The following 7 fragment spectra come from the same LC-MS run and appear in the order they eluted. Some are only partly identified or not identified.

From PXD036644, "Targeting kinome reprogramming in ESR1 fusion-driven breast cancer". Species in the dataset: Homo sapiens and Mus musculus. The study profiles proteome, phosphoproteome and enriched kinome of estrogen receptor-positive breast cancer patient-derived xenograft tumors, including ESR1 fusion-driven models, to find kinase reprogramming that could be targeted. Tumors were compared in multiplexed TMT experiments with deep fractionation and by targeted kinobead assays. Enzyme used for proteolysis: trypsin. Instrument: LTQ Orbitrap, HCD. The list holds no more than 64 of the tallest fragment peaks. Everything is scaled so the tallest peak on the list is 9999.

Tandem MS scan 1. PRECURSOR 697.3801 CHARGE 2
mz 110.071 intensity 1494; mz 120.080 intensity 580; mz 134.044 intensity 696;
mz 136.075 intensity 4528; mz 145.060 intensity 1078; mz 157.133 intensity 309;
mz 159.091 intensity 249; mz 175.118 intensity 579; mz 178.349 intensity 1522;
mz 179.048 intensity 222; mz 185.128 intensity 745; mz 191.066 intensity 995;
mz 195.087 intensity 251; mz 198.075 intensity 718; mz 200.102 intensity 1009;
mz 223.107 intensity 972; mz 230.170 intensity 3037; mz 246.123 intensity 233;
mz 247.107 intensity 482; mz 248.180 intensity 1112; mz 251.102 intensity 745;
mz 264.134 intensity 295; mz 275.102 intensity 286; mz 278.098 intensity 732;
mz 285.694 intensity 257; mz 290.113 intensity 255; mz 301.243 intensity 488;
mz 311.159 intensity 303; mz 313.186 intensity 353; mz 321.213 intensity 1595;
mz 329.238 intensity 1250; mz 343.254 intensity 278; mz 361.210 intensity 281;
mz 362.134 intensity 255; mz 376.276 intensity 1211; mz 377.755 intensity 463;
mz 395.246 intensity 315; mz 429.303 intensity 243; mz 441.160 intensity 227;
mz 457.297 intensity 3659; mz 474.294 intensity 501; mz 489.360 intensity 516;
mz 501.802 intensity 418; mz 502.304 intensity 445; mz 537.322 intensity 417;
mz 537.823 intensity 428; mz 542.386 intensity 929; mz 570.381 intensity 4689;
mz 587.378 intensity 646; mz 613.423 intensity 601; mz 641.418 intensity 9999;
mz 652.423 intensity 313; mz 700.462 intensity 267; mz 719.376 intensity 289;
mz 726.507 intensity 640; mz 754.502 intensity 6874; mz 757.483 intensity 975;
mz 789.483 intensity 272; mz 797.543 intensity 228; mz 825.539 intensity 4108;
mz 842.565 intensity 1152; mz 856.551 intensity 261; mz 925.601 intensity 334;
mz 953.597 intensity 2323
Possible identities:
  (tmt)-VQIALAQYSGD: near certain
Chemical formula: C59[13C]4H101N14[15N]O20 | Precursor error: +0.3 ppm | Share of listed intensity explained: 72%
What each peak is:
134.044: y1
191.066: y2
278.098: y3
441.160: y4
329.238: b1
457.297: b2
570.381: b3
641.418: b4
754.502: b5
825.539: b6
953.597: b7
301.243: a1
429.303: a2
542.386: a3
613.423: a4
726.507: a5
797.543: a6
925.601: a7
145.060: int. SG
157.133: int. IA-CO
185.128: int. IA
200.102: int. AQ
223.107: int. YS-CO
251.102: int. YS
313.186: int. QIA
136.075: imm Y
230.170: intact tag

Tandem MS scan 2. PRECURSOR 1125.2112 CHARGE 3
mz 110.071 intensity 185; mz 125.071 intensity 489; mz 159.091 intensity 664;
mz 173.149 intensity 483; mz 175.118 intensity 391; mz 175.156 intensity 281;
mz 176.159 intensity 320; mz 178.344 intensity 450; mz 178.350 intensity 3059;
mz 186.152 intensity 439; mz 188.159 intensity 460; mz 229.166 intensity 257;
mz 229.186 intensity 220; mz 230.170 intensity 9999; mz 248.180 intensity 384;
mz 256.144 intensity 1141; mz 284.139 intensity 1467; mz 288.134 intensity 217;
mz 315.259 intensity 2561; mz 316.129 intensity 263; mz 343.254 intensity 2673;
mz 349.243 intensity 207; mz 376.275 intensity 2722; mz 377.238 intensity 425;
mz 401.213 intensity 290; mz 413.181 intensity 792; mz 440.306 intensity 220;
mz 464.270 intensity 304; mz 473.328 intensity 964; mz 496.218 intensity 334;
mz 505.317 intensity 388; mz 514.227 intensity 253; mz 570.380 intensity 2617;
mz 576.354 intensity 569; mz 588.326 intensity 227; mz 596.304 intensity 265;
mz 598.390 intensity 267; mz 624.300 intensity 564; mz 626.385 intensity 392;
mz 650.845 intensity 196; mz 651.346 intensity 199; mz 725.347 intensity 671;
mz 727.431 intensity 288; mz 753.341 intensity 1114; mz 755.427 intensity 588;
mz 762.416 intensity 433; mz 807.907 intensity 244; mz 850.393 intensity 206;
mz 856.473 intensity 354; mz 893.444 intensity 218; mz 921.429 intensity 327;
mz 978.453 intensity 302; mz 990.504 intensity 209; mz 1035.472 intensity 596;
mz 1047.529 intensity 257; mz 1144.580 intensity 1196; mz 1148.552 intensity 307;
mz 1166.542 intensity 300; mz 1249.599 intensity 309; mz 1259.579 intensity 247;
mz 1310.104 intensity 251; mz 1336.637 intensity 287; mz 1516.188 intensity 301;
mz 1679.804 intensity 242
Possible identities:
  (tmt)-LPWETWGSGGEGN(deam)SAGGAERPGPMGEAEK(tmt): likely
What each peak is:
376.275: y1
505.317: y2
576.354: y3
762.416: y5
990.504: y7
1047.529: y8
1144.580: y9
650.845: y10++
807.907: y14++
1166.542: y23++
1259.579: y24++
1310.104: y25++
1516.188: y28++
343.254: b1
440.306: b2
626.385: b3
755.427: b4
856.473: b5
315.259: a1
598.390: a3
727.431: a4
413.181: int. PWE
514.227: int. PWET
159.091: imm W
230.170: intact tag
651.346: y10++ isotope

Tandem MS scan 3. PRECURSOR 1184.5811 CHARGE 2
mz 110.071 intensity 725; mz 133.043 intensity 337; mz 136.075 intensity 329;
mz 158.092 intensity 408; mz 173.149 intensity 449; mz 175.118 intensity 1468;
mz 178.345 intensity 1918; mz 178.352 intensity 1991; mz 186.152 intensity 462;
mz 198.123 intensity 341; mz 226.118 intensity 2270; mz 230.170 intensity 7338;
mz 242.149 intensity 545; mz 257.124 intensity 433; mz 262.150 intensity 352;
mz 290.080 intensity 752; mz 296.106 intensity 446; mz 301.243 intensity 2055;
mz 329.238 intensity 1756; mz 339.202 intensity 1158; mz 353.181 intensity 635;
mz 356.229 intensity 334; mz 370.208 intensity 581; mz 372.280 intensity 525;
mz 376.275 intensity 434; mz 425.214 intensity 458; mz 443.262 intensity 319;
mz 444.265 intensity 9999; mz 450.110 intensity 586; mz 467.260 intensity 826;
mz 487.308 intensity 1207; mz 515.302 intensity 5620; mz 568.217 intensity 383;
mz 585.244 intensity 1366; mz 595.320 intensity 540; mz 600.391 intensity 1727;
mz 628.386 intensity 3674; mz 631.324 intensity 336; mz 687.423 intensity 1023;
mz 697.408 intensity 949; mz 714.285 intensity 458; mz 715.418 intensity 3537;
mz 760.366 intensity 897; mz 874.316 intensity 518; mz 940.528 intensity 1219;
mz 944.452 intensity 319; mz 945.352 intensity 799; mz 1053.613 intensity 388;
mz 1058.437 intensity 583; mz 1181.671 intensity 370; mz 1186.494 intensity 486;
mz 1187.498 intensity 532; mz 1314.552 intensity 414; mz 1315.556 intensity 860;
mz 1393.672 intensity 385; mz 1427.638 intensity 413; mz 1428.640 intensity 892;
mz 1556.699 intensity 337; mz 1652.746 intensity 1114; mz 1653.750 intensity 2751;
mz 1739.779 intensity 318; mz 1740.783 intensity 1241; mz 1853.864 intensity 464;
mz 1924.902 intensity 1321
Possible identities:
  (tmt)-VDALSPQLQQLAC(cam)EC(cam)YSR at M+1: very likely
Chemical formula: C97[13C]4H164N27[15N]O33S2 | Share of listed intensity explained: 84% | Protein match: Proline-, glutamic acid- and leucine-rich protein 1 (PELP1, Q8IZL8) | Protein positions: 225-242
What each peak is:
175.118: y1
262.150: y2
425.214: y3
585.244: y4
714.285: y5
874.316: y6
945.352: y7
1058.437: y8
1186.494: y9
1314.552: y10
1427.638: y11
1652.746: y13
1739.779: y14
329.238: b1
444.265: b2
515.302: b3
628.386: b4
715.418: b5
940.528: b7
1053.613: b8
1181.671: b9
158.092: y1-NH3
568.217: y4-NH3
697.408: b5-H2O
301.243: a1
487.308: a3
600.391: a4
687.423: a5
198.123: int. PQ-CO
226.118: int. PQ
242.149: int. QL
257.124: int. QQ
290.080: int. C(cam)E
339.202: int. PQL
370.208: int. QLQ
450.110: int. C(cam)EC(cam)
467.260: int. PQLQ
595.320: int. PQLQQ
133.043: imm C(cam)
136.075: imm Y
230.170: intact tag
1187.498: y9 isotope
1315.556: y10 isotope
1428.640: y11 isotope
1653.750: y13 isotope
1740.783: y14 isotope

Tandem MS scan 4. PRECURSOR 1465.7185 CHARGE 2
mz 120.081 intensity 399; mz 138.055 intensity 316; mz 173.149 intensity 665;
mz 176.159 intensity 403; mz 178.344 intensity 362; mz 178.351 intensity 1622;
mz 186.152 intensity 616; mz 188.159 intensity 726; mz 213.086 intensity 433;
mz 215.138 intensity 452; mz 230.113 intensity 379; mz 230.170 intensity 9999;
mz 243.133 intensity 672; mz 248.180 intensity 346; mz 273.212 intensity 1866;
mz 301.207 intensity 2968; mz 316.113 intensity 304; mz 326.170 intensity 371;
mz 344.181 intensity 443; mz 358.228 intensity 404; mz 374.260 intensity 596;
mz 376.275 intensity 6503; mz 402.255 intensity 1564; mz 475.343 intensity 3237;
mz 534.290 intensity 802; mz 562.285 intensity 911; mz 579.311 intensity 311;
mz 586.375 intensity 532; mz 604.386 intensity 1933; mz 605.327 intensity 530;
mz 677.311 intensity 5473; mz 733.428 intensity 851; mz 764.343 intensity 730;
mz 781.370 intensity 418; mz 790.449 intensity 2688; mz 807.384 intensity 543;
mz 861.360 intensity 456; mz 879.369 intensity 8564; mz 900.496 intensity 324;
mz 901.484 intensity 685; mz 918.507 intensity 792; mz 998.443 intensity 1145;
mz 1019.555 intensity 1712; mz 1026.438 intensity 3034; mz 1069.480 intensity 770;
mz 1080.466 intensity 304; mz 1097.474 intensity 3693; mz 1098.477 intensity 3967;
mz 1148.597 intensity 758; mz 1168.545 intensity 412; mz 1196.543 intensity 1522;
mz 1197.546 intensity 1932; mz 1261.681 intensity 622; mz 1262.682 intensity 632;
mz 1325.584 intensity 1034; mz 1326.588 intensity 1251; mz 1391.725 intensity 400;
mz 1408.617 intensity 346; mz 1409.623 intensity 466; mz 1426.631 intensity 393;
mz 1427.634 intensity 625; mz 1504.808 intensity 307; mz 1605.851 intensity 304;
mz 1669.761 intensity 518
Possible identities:
  (tmt)-ATC(cam)DSDFAVETLELETQGEEVK(tmt) at M+1: near certain
Chemical formula: C119[13C]8H203N27[15N]2O47S | Share of listed intensity explained: 89% | Protein match: Zinc finger protein 638 (ZNF638, Q14966) | Protein positions: 1154-1175
What each peak is:
376.275: y1
475.343: y2
604.386: y3
733.428: y4
790.449: y5
918.507: y6
1019.555: y7
1148.597: y8
1261.681: y9
301.207: b1
402.255: b2
562.285: b3
677.311: b4
764.343: b5
879.369: b6
1026.438: b7
1097.474: b8
1196.543: b9
1325.584: b10
1426.631: b11
586.375: y3-H2O
900.496: y6-H2O
901.484: y6-NH3
861.360: b6-H2O
1408.617: b11-H2O
273.212: a1
374.260: a2
534.290: a3
998.443: a7
1069.480: a8
1168.545: a9
215.138: int. TL
230.113: int. TQ
243.133: int. LE
316.113: int. GEE
326.170: int. ETL-H2O
344.181: int. ETL
120.081: imm F
230.170: intact tag
1098.477: b8 isotope
1197.546: b9 isotope
1262.682: y9 isotope
1326.588: b10 isotope
1409.623: b11-H2O isotope
1427.634: b11 isotope

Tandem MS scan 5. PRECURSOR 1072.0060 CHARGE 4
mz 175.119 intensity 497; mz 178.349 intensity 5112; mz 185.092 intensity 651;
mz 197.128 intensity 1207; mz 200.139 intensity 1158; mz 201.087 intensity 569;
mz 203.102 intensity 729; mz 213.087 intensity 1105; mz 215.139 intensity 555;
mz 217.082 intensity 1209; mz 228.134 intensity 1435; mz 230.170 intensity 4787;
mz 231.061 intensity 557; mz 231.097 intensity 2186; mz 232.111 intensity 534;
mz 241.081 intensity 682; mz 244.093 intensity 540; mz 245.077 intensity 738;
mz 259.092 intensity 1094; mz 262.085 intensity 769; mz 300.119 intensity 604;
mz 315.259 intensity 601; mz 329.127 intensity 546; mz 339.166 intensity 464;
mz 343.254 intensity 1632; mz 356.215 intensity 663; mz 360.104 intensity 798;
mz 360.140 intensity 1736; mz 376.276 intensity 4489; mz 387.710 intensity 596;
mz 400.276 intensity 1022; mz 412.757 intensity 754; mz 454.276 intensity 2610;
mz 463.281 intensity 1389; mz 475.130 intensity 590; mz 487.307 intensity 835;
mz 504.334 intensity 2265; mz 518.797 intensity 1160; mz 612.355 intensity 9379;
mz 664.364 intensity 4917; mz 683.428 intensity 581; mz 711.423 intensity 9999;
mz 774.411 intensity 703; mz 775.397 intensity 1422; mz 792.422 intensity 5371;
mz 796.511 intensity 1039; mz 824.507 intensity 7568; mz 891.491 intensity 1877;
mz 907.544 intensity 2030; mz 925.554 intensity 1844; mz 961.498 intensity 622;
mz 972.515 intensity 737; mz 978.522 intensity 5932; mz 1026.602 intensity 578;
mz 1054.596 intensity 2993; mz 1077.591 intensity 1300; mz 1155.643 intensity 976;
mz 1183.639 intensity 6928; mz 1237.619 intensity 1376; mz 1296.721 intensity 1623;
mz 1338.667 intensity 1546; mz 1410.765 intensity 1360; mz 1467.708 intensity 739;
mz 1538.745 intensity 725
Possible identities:
  (tmt)-LGPDVITEEINIDDEDSTTDTDGAAETC(cam)VSVQC(cam)QK(tmt) at M+1: near certain
Chemical formula: C170[13C]8H289N43[15N]2O72S2 | Share of listed intensity explained: 87% | Protein match: Shootin-1 (SHTN1, A0MZ66) | Protein positions: 108-142
What each peak is:
376.276: y1
504.334: y2
664.364: y3
792.422: y4
891.491: y5
978.522: y6
1077.591: y7
1237.619: y8
1338.667: y9
1467.708: y10
1538.745: y11
343.254: b1
400.276: b2
612.355: b4
711.423: b5
824.507: b6
925.554: b7
1054.596: b8
1183.639: b9
1296.721: b10
1410.765: b11
487.307: y2-NH3
774.411: y4-H2O
775.397: y4-NH3
961.498: y6-NH3
907.544: b7-H2O
315.259: a1
683.428: a5
796.511: a6
1026.602: a8
1155.643: a9
185.092: int. PD-CO
197.128: int. IT-H2O
200.139: int. IN-CO
201.087: int. AE
203.102: int. TT
213.087: int. PD
215.139: int. IT
217.082: int. TD
228.134: int. IN
231.061: int. DD
231.097: int. TE
241.081: int. EE-H2O
244.093: int. DGA
245.077: int. DE
259.092: int. EE
262.085: int. TC(cam)
360.104: int. DDE
360.140: int. TEE
475.130: int. DDED
230.170: intact tag

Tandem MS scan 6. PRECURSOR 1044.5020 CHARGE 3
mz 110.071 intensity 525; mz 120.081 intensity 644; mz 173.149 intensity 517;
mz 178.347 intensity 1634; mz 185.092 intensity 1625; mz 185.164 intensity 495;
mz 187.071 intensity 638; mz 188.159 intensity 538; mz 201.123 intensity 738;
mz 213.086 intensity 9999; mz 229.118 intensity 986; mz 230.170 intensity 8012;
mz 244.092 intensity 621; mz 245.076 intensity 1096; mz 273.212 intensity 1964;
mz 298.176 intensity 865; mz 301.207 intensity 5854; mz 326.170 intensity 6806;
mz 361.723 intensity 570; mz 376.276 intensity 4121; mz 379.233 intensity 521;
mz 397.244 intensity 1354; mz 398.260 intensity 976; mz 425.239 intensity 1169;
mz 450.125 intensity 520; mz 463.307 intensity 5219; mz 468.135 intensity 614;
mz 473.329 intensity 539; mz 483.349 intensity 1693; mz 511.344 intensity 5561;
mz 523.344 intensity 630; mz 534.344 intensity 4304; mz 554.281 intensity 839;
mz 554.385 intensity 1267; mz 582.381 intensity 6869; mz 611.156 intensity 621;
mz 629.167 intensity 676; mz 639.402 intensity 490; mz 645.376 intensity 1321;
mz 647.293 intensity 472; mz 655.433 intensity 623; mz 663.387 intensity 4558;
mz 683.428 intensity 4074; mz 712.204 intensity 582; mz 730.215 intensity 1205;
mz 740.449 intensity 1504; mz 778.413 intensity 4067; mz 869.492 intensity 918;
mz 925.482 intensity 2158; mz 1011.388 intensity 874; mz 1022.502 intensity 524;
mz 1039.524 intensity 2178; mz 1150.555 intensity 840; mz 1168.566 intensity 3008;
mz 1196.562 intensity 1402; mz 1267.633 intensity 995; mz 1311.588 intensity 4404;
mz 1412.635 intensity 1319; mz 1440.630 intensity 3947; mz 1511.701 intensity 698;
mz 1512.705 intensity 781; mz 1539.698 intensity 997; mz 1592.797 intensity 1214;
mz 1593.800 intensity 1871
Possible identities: unidentified

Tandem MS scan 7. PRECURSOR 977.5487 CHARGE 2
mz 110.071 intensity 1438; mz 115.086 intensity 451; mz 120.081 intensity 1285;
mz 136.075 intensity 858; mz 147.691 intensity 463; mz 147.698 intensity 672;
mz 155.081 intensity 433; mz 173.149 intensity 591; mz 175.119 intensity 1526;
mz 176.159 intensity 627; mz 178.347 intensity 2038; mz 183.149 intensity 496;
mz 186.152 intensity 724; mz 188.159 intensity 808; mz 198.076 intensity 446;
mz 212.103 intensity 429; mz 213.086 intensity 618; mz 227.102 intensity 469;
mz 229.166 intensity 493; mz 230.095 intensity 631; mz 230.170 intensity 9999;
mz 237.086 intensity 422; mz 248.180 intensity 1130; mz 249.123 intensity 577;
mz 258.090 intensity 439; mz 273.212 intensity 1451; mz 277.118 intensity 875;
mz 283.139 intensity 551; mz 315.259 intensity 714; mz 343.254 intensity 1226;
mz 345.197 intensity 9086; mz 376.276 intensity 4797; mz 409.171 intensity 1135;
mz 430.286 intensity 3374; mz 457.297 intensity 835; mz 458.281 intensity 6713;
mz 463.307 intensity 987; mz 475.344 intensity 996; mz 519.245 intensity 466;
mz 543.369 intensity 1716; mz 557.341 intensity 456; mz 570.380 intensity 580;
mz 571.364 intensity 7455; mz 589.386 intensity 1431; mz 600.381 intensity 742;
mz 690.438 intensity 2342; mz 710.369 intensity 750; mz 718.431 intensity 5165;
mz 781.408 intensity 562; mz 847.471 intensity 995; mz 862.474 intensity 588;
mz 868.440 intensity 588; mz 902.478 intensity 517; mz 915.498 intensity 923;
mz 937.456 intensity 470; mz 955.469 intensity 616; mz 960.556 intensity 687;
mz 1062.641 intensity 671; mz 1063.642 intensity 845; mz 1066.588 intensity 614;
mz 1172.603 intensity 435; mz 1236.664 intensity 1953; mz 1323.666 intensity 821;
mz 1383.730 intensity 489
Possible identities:
  (tmt)-DILFP(ox)YIEENVK(tmt): likely
What each peak is:
376.276: y1
475.344: y2
589.386: y3
847.471: y5
960.556: y6
1383.730: y9
345.197: b1
458.281: b2
571.364: b3
718.431: b4
1236.664: b8
430.286: a2
543.369: a3
690.438: a4
249.123: int. P(ox)Y-CO
277.118: int. P(ox)Y
519.245: int. P(ox)YIE
120.081: imm F
136.075: imm Y
230.170: intact tag